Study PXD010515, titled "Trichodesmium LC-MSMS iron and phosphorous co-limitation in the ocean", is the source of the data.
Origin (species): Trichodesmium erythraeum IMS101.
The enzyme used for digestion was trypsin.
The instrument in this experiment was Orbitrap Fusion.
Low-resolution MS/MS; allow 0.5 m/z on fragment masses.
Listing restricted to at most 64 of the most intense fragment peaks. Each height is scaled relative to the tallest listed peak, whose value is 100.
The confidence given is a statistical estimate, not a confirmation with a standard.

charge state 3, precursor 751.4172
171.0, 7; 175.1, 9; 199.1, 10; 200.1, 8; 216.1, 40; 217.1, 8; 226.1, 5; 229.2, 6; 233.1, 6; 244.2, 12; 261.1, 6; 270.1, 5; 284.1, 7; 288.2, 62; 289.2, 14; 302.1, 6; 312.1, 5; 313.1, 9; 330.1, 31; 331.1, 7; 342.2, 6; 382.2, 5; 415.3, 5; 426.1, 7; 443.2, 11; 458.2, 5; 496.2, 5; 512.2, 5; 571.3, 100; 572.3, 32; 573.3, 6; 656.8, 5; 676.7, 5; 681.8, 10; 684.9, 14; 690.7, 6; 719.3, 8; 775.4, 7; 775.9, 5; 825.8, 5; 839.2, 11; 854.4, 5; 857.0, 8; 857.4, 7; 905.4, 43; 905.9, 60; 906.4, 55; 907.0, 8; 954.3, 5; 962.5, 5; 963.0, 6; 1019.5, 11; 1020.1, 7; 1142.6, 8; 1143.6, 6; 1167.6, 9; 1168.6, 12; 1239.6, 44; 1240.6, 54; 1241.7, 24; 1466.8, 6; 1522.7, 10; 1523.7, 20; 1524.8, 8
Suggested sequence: TNNLPYILRPLGTLDPADLR
Conf.: 99%
Molecular formula: C101H166N28O30; Precursor error: -1.2 ppm; Cleavages seen: 9 of 19; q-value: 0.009; Source protein: Glycosyl transferase, group 1 (Tery_2067, Q113L6); Precursor neutral mass: 2251.230 Da; Order taken from the database: T1-N2, Y6-I7, L8-R9, P10-D15, P16-D18
Annotation: 175.1 y1, 199.1 b2-NH3, 216.1 b2, 270.1 y2-H2O, 288.2 y2, 302.1 a3, 312.1 b3-H2O, 313.1 b3-NH3, 330.1 b3, 415.3 a4, 426.1 b4-NH3, 443.2 b4, 571.3 y5, 572.3 y5 M+1, 719.3 y13^2, 857.0 y15^2, 905.9 y16^2, 1019.5 y18^2, 1167.6 y11